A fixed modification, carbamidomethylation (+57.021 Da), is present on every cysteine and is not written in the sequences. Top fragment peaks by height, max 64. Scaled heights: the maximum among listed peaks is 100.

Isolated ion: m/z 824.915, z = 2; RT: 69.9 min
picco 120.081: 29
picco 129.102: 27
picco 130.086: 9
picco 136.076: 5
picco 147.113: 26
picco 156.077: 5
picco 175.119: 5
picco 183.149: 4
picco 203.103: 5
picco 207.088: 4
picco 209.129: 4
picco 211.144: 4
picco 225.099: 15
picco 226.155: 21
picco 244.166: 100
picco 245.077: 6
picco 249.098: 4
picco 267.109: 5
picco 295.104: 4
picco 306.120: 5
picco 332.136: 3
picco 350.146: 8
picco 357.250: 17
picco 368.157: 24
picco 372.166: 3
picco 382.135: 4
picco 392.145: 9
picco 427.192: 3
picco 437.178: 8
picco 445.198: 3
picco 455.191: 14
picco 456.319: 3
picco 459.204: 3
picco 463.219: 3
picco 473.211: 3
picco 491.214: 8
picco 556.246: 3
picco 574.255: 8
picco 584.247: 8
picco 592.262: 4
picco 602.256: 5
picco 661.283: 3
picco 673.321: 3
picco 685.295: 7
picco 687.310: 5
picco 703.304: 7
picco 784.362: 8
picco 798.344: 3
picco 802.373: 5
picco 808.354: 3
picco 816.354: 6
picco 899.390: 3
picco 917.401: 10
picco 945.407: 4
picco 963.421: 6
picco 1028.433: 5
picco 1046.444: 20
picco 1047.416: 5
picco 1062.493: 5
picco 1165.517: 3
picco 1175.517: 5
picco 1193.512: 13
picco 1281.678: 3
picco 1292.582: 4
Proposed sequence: TEHSFTVDEFVLPK - 0.99
PTMs: none
Theoretical neutral mass: 1647.8144 Da
Cleavages seen: 11 of 13
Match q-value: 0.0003
Order not shown by the fragments: T1-H3
Peaks accounted for: {"147.113": "y1+", "244.166": "y2+", "357.250": "y3+", "456.319": "y4+", "1281.678": "y11+", "368.157": "b3+", "455.191": "b4+", "602.256": "b5+", "703.304": "b6+", "802.373": "b7+", "917.401": "b8+", "459.204": "b8++", "1046.444": "b9+", "1193.512": "b10+", "1292.582": "b11+", "129.102": "y1-H2O+", "130.086": "y1-NH3+", "226.155": "y2-H2O+", "350.146": "b3-H2O+", "437.178": "b4-H2O+", "584.247": "b5-H2O+", "685.295": "b6-H2O+", "784.362": "b7-H2O+", "899.390": "b8-H2O+", "1028.433": "b9-H2O+", "203.103": "a2+", "427.192": "a4+", "1165.517": "a10+", "183.149": "internal-LP-CO", "207.088": "internal-HS-H2O", "211.144": "internal-LP", "225.099": "internal-HS", "245.077": "internal-DE", "249.098": "internal-EH-H2O", "267.109": "internal-EH", "372.166": "internal-HSF", "392.145": "internal-DEF", "463.219": "internal-FTVD", "491.214": "internal-VDEF", "120.081": "Imm-F"}

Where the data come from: Protease used: trypsin. Acquired on Q Exactive with HCD.